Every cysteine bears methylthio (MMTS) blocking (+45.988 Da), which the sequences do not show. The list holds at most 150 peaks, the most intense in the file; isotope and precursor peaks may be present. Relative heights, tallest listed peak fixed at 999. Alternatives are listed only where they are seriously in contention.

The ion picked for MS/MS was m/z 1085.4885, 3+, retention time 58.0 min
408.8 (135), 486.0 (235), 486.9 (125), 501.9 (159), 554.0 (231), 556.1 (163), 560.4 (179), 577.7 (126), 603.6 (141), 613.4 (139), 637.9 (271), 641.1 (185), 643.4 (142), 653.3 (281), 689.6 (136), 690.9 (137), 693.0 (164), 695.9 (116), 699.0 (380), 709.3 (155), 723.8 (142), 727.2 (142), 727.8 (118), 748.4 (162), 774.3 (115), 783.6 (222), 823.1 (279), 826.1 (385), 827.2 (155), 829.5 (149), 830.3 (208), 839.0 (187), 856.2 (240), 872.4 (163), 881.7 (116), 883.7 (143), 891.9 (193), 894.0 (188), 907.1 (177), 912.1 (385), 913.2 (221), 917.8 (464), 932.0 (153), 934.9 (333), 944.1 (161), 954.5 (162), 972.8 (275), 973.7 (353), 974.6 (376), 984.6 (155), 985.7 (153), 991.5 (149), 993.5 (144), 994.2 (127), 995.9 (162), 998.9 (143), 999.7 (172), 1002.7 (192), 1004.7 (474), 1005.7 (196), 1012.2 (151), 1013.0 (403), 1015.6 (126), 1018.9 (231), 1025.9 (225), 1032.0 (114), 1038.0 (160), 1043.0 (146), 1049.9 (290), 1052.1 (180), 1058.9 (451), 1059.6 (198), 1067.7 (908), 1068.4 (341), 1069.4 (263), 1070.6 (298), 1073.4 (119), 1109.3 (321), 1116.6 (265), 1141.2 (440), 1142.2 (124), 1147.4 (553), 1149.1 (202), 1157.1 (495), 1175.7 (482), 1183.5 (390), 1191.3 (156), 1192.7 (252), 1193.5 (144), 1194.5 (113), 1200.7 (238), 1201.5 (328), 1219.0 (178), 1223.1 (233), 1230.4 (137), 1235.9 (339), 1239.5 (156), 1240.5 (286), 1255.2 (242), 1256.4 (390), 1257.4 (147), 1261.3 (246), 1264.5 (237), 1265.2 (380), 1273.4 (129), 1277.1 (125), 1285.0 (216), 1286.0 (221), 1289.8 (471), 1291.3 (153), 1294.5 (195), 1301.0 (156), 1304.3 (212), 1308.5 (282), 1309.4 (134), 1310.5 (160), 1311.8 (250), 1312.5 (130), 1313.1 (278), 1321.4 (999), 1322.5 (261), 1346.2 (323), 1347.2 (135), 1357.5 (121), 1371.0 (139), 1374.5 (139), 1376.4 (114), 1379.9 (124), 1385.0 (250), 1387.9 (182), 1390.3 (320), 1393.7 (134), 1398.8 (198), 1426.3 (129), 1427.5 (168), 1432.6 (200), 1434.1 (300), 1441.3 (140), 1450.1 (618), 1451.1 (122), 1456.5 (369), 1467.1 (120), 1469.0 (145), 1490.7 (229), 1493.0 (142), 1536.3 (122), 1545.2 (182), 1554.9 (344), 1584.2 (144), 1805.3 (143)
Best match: NEIEKIESSYDKEEQSEENTSFFTNEK (prob. 99%)
PTMs: none | Molecular formula: C138H208N34O57 | Monoisotopic mass: 3253.4423 Da | Share of listed intensity explained: 13% | Cleavages seen: 10 of 26 | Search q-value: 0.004 | Measured neutral mass: 3253.444 Da | Residues whose order the peaks leave open: N1-E2, E4-K5, E7-D11, K12-E13, E14-Q15, S16-T20, F22-E26
Peak annotations: [(1321.4, "y22(2+)"), (1450.1, "y24(2+)"), (1004.7, "y25(3+)"), (912.1, "b15(2+)"), (973.7, "y8 or y16(2+)"), (1554.9, "b26(2+)"), (1235.9, "b21(2+)"), (1308.5, "b11"), (1264.5, "y21(2+)"), (783.6, "b13(2+)"), (1432.6, "y12"), (872.4, "y7")]

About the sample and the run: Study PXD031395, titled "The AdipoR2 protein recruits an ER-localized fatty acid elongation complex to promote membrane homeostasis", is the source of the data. Species in the dataset: Caenorhabditis elegans and Homo sapiens. Sample conditions: material: whole worms; genotype: HA::PAQR-2 (endogenous tag); extract: anti-HA immunoprecipitate; method: Orbitrap Fusion, CID ion trap. Protein digestion was performed with trypsin. The technique used to fragment the peptides was CID. Low-resolution MS/MS; allow 0.5 m/z on fragment masses.